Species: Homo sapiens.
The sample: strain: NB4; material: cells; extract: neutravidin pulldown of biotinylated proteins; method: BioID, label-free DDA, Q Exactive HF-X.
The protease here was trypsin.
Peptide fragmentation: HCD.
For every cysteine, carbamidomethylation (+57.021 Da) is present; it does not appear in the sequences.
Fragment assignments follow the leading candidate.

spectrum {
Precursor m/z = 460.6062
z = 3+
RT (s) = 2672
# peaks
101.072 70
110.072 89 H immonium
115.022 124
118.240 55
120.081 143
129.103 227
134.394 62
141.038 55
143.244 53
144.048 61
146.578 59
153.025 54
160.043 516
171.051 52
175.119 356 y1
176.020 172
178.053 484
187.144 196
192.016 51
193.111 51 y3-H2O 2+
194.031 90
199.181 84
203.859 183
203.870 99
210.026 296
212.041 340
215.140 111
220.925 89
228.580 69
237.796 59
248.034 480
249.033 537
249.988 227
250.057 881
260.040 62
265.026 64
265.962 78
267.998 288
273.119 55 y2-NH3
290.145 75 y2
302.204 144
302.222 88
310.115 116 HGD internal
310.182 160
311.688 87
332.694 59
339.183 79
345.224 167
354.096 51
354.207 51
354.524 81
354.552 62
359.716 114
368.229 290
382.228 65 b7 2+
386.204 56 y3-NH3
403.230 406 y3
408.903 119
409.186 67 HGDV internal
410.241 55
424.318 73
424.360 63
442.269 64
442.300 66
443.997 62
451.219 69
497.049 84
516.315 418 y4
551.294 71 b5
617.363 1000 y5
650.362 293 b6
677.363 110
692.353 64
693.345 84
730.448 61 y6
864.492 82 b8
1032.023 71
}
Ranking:
* LKHGDVITIIDR - high, 99%
Calculated mass: 1378.7932 Da
Mass error: +2.5 ppm
Intensity explained: 27%
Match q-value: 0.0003
Organism: Homo sapiens
Neutral mass: 1378.797 Da
Residues the ladder does not order: L1-D5